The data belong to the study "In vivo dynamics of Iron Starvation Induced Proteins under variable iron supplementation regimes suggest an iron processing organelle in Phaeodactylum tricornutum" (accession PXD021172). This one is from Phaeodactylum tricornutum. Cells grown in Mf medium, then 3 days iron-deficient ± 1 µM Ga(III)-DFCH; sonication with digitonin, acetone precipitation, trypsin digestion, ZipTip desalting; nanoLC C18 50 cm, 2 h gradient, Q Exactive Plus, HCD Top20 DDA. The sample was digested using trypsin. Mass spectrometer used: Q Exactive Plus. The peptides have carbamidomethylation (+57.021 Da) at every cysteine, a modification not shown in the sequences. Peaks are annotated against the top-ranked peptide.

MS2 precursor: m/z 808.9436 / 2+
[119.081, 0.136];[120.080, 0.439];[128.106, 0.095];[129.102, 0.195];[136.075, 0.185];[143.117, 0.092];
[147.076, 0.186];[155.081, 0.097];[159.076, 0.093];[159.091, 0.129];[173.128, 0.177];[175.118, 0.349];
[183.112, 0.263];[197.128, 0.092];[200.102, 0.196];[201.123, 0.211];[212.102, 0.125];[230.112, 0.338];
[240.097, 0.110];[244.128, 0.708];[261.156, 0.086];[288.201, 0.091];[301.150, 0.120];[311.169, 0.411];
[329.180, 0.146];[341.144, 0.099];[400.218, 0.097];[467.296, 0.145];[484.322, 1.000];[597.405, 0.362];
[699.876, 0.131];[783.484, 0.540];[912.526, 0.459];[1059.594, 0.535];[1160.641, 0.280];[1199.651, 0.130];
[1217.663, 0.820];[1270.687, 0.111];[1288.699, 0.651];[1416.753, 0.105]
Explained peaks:
- y1, 175.118
- y2, 288.201
- y4, 484.322
- y5, 597.405
- y6, 783.484
- y7, 912.526
- y8, 1059.594
- y9, 1160.641
- y10, 1217.663
- y11, 1288.699
- y12, 1416.753
- b2, 201.123
- b3, 329.180
- b4, 400.218
- y4-NH3, 467.296
- y10-H2O, 1199.651
- y11-H2O, 1270.687
- y12-H2O^2, 699.876
- b2-H2O, 183.112
- b3-H2O, 311.169
- a2, 173.128
- int. GT, 159.076
- int. PV, 197.128
- int. QA, 200.102
- int. TQ-H2O, 212.102
- int. TQ, 230.112
- int. TQA, 301.150
- Imm-F, 120.080
- Imm-W, 159.091
Candidate peptides: {"VTQAGTFEWLPVLR": "99%"}
Mods: none
Chemical formula: C76H117N19O20
Mass error: +0.3 ppm
Explained intensity: 81%
Bond coverage: 11 of 13
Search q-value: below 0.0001
Source protein: SET domain-containing protein (PHATRDRAFT_bd1764, B7S4G9)
Position in protein: 590-603
Precursor neutral mass: 1615.873 Da